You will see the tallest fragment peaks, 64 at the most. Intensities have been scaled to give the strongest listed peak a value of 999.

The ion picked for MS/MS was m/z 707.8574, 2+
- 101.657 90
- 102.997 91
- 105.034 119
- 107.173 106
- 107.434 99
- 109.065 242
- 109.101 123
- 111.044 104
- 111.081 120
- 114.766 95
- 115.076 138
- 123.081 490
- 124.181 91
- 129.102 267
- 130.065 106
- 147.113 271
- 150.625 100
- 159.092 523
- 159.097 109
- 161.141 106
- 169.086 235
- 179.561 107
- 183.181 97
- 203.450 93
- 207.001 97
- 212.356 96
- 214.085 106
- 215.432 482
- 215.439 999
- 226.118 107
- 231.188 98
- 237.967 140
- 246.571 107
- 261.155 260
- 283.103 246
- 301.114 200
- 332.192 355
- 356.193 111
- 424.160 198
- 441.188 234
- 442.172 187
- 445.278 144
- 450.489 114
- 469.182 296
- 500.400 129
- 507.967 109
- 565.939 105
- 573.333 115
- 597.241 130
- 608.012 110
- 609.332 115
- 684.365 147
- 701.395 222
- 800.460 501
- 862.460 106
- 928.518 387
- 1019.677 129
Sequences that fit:
1) ENGWQVQQIANK (confidence 99%)
Mods: none
Chemical formula: C61H95N19O20
Mass error: +0.1 ppm
Cleavages seen: 9 of 11
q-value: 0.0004
Protein match: Sll5034 protein (sll5034, Q6ZEU6)
Protein positions: 91-102
Protein's organism: Synechocystis sp.
Residues whose order the peaks leave open: E1-G3
Peak labels:
  129.102 y1-H2O+
  147.113 y1+
  159.092 immonium W
  261.155 y2+
  283.103 b3-H2O+
  301.114 b3+
  332.192 y3+
  356.193 internal QVQ
  445.278 y4+
  469.182 b4-H2O+
  573.333 y5+
  597.241 b5-H2O+
  684.365 y6-NH3+
  701.395 y6+
  800.460 y7+
  928.518 y8+

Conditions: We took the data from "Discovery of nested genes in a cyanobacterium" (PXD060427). The sample was taken from Synechocystis sp. PCC 6803. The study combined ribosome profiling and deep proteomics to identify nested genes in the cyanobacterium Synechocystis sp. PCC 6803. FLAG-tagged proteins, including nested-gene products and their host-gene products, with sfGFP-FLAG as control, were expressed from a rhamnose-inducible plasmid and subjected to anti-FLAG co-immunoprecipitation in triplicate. Experimental condition: strain: PCC 6803 wild type; material: cells; genotype: wild type carrying rhamnose-inducible FLAG-tagged protein plasmid; medium: CD medium, high-density cultivation; time: 24 h after rhamnose induction; extract: anti-FLAG co-immunoprecipitation eluate. Enzymatic digestion was performed using trypsin. Data were collected on Q Exactive HF. Fragment m/z values are singly charged equivalents where a charge could be assigned, and as recorded otherwise.